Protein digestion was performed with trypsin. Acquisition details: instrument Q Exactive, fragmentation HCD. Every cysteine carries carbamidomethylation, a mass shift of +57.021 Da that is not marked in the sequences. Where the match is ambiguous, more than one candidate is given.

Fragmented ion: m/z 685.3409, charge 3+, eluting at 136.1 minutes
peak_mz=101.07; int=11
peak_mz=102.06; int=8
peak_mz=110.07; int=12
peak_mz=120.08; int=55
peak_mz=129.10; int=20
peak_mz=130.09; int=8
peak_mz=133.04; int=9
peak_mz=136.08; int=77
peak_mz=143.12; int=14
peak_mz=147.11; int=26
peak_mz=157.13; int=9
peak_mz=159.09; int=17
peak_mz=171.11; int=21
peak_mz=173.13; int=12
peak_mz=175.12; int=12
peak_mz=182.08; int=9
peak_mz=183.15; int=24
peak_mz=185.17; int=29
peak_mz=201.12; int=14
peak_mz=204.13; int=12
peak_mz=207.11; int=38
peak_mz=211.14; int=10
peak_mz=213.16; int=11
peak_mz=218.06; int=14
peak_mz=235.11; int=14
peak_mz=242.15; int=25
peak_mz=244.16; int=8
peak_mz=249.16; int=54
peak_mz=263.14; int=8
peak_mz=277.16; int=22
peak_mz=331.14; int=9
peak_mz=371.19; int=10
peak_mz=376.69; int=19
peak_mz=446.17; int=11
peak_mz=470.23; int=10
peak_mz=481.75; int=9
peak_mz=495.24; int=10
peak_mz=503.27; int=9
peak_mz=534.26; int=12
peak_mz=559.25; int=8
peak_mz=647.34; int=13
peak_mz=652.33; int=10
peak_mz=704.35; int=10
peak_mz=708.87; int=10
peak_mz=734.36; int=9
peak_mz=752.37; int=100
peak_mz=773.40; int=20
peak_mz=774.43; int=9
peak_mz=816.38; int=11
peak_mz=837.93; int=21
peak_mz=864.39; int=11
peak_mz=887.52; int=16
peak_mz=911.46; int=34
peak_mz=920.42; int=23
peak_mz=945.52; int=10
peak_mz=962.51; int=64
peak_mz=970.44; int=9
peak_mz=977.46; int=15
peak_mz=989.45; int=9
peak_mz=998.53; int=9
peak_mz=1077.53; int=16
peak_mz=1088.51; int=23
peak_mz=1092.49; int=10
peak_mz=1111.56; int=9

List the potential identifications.
  YLEQLGCLDPLPNAHGEK, near certain

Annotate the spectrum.
101.07 (Q immonium) | 102.06 (E immonium) | 110.07 (H immonium) | 129.10 (y1-18) | 130.09 (y1-17) | 133.04 (C(cam) immonium) | 136.08 (Y immonium) | 143.12 (internal-LG-28) | 147.11 (y1) | 171.11 (internal-LG) | 183.15 (internal-PL-28) | 211.14 (internal-PL) | 218.06 (internal-GC) | 242.15 (internal-QL) | 249.16 (a2) | 277.16 (b2) | 331.14 (internal-LGC) | 371.19 (internal-LEQ) | 376.69 (y7^2+) | 446.17 (internal-GCLD) | 470.23 (y4) | 481.75 (y9^2+) | 534.26 (b4) | 647.34 (b5) | 704.35 (b6) | 734.36 (y7-18) | 752.37 (y7) | 864.39 (b7) | 962.51 (y9) | 977.46 (b8) | 1077.53 (y10) | 1092.49 (b9)

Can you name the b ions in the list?
b2, b4, b5, b6, b7, b8 and b9.

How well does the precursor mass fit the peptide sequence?
The m/z should be 685.3386 in theory, so the error is +3.4 ppm.

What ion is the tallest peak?
m/z 752.37 is assigned as y7, that is, the last 7 residues (PNAHGEK), charge 1+.

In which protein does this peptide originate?
Small ribosomal subunit protein bS16m (MRPS16, A0A8V0ZEL8, Gallus gallus), residues 47 to 64.